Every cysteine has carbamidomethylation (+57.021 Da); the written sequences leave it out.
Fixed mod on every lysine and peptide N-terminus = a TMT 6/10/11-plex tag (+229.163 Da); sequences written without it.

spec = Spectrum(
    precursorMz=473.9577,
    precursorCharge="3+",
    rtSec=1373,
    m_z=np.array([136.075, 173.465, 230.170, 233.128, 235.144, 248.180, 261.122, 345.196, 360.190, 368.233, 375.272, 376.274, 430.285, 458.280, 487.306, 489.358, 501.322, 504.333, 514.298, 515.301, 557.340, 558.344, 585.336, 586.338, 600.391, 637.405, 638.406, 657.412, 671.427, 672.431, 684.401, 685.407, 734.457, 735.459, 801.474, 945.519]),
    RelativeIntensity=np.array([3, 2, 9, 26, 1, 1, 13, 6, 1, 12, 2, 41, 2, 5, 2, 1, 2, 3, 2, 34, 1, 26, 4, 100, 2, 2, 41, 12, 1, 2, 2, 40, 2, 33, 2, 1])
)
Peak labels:
| m/z | ion |
|---|---|
| 376.274 | y1 +K |
| 638.406 | y3 +YV |
| 735.459 | y4 +P |
| 368.233 | y4^2+ |
| 345.196 | b1 +D |
| 458.280 | b2 +L |
| 515.301 | b3 +G |
| 586.338 | b4 +A |
| 685.407 | b5 +V |
| 945.519 | b7 +PY |
| 430.285 | a2 |
| 487.306 | a3 |
| 558.344 | a4 |
| 657.412 | a5 |
| 233.128 | internal PY-CO |
| 261.122 | internal PY |
| 360.190 | internal VPY |
| 136.075 | imm Y |
| 230.170 | whole tag |
Call: DLGAVPYVK, 99%
PTMs: only the fixed ones; Molecular formula: C61[13C]8H112N12[15N]2O17; Monoisotopic mass: 1418.8539 Da; Mass error: -1.8 ppm; Bonds covered: 8 of 8; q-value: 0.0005; Organism: Chaetomium thermophilum; Residues the ladder does not order: none

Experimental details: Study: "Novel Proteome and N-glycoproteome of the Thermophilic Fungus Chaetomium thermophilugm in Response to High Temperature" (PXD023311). The sample was sourced from Thermochaetoides thermophila. Sample conditions: strain: CGMCC 3.17990; material: mycelium; medium: CCM medium; time: 3 days growth; temperature: 30, 50 and 55 °C mixed in one TMT set; fraction: 10. Protein cleavage by trypsin. The spectra come from Q Exactive Plus, and fragmentation was by HCD.